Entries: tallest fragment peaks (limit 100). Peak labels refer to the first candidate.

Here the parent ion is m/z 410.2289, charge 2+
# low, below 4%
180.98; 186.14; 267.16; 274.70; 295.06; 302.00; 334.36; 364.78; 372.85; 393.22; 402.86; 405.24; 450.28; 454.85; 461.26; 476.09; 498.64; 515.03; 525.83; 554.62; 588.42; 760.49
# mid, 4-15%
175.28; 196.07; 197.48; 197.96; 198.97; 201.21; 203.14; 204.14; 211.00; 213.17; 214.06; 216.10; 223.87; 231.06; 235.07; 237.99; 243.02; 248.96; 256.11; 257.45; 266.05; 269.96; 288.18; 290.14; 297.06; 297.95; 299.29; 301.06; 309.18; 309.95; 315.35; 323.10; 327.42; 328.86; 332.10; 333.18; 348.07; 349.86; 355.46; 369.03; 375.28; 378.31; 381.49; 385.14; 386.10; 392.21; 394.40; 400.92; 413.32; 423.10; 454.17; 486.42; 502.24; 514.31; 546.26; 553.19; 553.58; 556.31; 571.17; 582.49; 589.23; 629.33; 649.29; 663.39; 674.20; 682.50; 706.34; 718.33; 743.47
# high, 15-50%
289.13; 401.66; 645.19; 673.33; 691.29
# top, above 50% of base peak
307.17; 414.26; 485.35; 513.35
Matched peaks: 307.17 -> y(2)+ +C(+57.02)K, 663.39 -> y(6)+, 214.06 -> b(2)+ +RG, 301.06 -> b(3)+ +S, 414.26 -> b(4)+ +I, 513.35 -> b(5)+ +V, 673.33 -> b(6)+ +C(+57.02), 289.13 -> y(2)-H2O+, 589.23 -> y(5)-NH3+, 186.14 -> a(2)+, 485.35 -> a(5)+, 514.31 -> b(5)+ 13C, 674.20 -> b(6)+ 13C
Plausible peptides:
1) RGSIVC(+57.02)K (0.90)
PTMs: carbamidomethylation on C6
Calculated mass: 818.4433 Da
Explained intensity: 41%
Measured neutral mass: 818.443 Da

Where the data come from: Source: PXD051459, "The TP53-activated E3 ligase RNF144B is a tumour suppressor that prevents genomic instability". Species: Mus musculus. The study asks which proteins the TP53 target E3 ubiquitin ligase RNF144B controls during suppression of transformation. Oncogene-expressing (E1A and HRas G12V) mouse embryonic fibroblasts carrying a control shRNA against Renilla luciferase or an shRNA against Rnf144b were compared by label-free steady-state proteomics in three biological replicates each. Conditions of this sample: material: oncogene-expressing (E1A, HRas G12V) mouse embryonic fibroblasts; genotype: Rnf144b knockdown (shRNA); medium: DMEM with 10% FBS. Protein digestion was performed with trypsin. The fragmentation method was HCD, and the measurements were made on Orbitrap Eclipse. MS2 resolution: low (0.5 m/z tolerance).